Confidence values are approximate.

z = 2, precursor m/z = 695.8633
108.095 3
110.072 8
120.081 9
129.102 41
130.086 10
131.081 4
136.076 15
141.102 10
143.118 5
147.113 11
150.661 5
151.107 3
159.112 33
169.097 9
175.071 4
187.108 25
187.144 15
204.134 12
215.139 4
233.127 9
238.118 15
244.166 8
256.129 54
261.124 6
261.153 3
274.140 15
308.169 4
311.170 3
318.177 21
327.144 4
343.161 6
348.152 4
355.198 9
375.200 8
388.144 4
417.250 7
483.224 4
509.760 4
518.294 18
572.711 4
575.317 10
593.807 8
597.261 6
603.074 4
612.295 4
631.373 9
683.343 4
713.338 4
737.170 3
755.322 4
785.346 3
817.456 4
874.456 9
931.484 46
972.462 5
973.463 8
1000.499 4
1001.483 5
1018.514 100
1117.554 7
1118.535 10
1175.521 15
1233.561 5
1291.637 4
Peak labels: 147.11 -> y1 +K; 204.13 -> y2 +G; 318.18 -> y3 +N; 417.25 -> y4 +V; 518.29 -> y5 +T; 631.37 -> y6 +I; 874.46 -> y8 +GE[Carbamidomethyl]; 931.48 -> y9 +G; 1018.51 -> y10 +S; 509.76 -> y10++; 1291.64 -> y13 +SSV; 187.11 -> b2 +VS; 274.14 -> b3 +S; 129.10 -> y1-H2O; 130.09 -> y1-NH3; 1000.50 -> y10-H2O; 1001.48 -> y10-NH3; 593.81 -> y12-H2O++; 169.10 -> b2-H2O; 256.13 -> b3-H2O; 355.20 -> b4-H2O; 159.11 -> a2; 175.07 -> internal SS; 187.14 -> internal IT-CO; 215.14 -> internal IT; 388.14 -> internal SGGE[Carbamidomethyl]
Best match: VSSVSGGE[Carbamidomethyl]ITVNGK
Estimated probability: 75%
Close rivals: none close
Neutral mass: 1389.712 Da

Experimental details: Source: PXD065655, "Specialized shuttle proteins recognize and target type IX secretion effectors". In terms of species, the sample is from Flavobacterium johnsoniae. Conditions of this sample: strain: CJ1827 (streptomycin-resistant derivative of ATCC 17061); material: cell lysate; medium: Casitone Yeast Extract (CYE); extract: anti-GFP co-immunoprecipitation after DSSO cross-linking. Digestion enzyme: trypsin. Instrument = Q Exactive Plus. Note that fragments of known charge are reported as if singly charged.